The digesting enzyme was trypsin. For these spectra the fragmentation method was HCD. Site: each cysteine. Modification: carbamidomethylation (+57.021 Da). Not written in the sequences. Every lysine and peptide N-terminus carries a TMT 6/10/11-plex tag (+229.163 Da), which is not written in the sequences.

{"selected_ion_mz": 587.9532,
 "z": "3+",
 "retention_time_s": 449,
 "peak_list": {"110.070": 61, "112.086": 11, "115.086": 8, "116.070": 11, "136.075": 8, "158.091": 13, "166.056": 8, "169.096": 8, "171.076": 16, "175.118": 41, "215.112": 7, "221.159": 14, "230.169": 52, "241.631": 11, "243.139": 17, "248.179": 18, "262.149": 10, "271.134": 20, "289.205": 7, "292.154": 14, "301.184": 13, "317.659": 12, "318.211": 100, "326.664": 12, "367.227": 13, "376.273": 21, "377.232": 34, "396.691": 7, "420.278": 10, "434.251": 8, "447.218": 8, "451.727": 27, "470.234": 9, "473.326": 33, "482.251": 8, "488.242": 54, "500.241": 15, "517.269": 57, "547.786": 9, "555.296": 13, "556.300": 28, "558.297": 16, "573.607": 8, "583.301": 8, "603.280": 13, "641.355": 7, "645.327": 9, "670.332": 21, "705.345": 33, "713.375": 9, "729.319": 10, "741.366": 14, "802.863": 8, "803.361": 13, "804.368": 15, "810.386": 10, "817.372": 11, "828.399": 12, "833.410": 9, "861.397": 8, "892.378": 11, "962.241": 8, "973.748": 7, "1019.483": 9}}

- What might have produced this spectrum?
  HDTSASTQSTPASSR
Probability correct: 0.99

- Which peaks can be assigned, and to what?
  y1 +R 175.118, y2 +S 262.149, y5 +PAS 517.269, y7 +ST 705.345, y8 +Q 833.410, b1 +H 367.227, b2 +D 482.251, b2^2+ 241.631, b3 +T 583.301, b3^2+ 292.154, b4 +S 670.332, b5 +A 741.366, b6 +S 828.399, y1-17 158.091, y5-17 500.241, b4-18^2+ 326.664, b6-18 810.386, a5 713.375, immonium H 110.070, immonium R-17 112.086, whole tag 230.169

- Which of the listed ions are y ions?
  y1, y2, y5, y7 and y8.

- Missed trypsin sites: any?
  None.

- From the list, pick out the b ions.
  b1, b2, b3, b4, b5 and b6.